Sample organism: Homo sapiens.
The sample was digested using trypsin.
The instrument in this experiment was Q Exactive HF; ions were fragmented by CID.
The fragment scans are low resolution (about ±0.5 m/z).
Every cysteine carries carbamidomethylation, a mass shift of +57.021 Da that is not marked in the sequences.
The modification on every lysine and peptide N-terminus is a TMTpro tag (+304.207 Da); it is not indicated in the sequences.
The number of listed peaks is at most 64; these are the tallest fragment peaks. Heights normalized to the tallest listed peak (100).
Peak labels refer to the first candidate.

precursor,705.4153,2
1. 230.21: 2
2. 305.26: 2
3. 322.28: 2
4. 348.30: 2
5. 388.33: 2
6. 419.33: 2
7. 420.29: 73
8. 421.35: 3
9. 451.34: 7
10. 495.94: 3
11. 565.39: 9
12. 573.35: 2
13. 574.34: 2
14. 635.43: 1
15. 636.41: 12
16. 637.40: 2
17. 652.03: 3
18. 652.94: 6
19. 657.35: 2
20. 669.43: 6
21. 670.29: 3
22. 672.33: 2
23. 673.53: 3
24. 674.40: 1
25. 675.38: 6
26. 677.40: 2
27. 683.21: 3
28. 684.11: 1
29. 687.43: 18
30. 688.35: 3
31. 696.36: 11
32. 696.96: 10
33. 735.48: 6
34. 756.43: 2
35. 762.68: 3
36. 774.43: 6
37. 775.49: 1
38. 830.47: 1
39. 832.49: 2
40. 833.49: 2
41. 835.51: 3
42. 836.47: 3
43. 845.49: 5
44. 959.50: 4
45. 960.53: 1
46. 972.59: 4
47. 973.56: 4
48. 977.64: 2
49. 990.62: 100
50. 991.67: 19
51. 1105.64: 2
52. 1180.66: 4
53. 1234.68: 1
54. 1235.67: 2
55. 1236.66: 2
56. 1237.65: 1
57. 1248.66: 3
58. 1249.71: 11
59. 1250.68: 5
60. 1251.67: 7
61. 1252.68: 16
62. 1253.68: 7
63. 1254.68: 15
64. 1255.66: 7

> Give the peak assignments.
451.34 [y1 +K] | 565.39 [y2 +N] | 636.41 [y3 +A] | 735.48 [y4 +V] | 836.47 [y5 +T] | 990.62 [y7 +PG] | 495.94 [y7++] | 420.29 [b1 +D] | 574.34 [b3 +PG] | 675.38 [b4 +T] | 774.43 [b5 +V] | 845.49 [b6 +A] | 959.50 [b7 +N] | 972.59 [y7-H2O] | 657.35 [b4-H2O] | 756.43 [b5-H2O] | 696.36 [precursor-H2O++] | 421.35 [b1 M+1] | 637.40 [y3 M+1] | 775.49 [b5 M+1] | 960.53 [b7 M+1] | 991.67 [y7 M+1]

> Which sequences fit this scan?
DPGTVANK
Certainty: high, 99%